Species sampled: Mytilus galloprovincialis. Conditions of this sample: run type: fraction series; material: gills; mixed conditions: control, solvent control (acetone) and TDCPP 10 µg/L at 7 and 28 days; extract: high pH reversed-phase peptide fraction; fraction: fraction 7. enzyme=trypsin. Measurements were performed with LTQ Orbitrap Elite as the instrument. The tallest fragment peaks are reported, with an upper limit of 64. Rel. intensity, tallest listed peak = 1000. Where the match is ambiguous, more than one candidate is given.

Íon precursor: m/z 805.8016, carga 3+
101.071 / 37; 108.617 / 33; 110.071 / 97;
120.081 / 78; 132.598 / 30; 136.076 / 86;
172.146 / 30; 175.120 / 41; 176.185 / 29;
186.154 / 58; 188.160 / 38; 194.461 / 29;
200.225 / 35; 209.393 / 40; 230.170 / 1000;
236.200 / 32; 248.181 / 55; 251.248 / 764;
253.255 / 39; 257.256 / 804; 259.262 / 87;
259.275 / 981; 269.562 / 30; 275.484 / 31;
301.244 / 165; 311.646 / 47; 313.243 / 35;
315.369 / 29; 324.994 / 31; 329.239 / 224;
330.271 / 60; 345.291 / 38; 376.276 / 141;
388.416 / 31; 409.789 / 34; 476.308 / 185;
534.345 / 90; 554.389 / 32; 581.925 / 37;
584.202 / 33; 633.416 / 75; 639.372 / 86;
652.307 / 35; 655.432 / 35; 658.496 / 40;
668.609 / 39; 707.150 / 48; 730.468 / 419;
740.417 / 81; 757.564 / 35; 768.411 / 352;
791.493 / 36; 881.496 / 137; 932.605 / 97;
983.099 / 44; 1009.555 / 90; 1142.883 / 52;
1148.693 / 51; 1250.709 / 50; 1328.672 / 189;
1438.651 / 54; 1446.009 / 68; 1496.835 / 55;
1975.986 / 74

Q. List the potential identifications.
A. (+229.16)-VFYELQFGDK(+229.16)PVGTK(+229.16)
Reliability: high, 99%
Next best: none

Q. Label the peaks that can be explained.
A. 101.071 [Q immonium], 120.081 [F immonium], 136.076 [Y immonium], 230.170 [intact tag], 301.244 [a_1], 329.239 [b_1], 376.276 [y_1], 476.308 [b_2], 534.345 [y_3], 554.389 [int. K(+229.16)PV], 633.416 [y_4], 639.372 [b_3], 730.468 [y_5], 740.417 [a_4], 768.411 [b_4], 881.496 [b_5], 1009.555 [b_6], 1328.672 [b_9]

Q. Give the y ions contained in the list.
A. y1, y3, y4 and y5.

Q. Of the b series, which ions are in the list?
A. b1, b2, b3, b4, b5, b6 and b9.